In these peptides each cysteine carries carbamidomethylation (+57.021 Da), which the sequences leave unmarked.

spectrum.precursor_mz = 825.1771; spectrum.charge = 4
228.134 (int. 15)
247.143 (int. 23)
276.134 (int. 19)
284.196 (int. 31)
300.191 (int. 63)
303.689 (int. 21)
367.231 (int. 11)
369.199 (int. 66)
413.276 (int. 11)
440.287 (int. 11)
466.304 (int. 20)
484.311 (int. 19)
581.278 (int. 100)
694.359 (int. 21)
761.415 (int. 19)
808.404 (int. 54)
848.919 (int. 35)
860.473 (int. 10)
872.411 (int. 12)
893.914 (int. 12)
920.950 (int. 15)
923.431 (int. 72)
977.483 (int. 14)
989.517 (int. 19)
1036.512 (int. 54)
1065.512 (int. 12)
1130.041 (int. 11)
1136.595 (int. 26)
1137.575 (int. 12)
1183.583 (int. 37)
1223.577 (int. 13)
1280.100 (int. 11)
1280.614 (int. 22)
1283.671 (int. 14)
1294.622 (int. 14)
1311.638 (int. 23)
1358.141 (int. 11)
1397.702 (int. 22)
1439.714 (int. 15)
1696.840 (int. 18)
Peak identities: 369.199 y3 +GHR, 581.278 y5 +PD, 694.359 y6 +L, 808.404 y7 +N, 923.431 y8 +D, 1036.512 y9 +I, 1183.583 y10 +F, 1311.638 y11 +Q, 1439.714 y12 +Q, 1065.512 y18++, 1130.041 y19++ +E, 1280.100 y22++ +NSV, 1358.141 y24++ +GV, 300.191 b3 +TVV, 413.276 b4 +L, 484.311 b5 +A, 1294.622 y11-NH3, 466.304 b5-H2O, 228.134 NI internal, 276.134 QF internal, 284.196 VLA internal
Rank 1: TVVLAVGVNSVEGYKDNIQQFIDNLPDGHR
Confidence: 99%
Modified residues: none | Molecular formula: C145H229N41O47 | Monoisotopic mass: 3296.6790 Da | Error: +0.1 ppm | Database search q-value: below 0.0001

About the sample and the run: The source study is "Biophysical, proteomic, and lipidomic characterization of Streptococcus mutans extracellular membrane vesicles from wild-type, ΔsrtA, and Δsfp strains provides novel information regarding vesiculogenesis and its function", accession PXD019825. Material from Streptococcus mutans serotype C was analysed. Sample details: material: cytoplasmic membrane; medium: Terleckyj defined medium; genotype: wild type. Proteolytic enzyme: trypsin. Spectra were acquired on Q Exactive HF.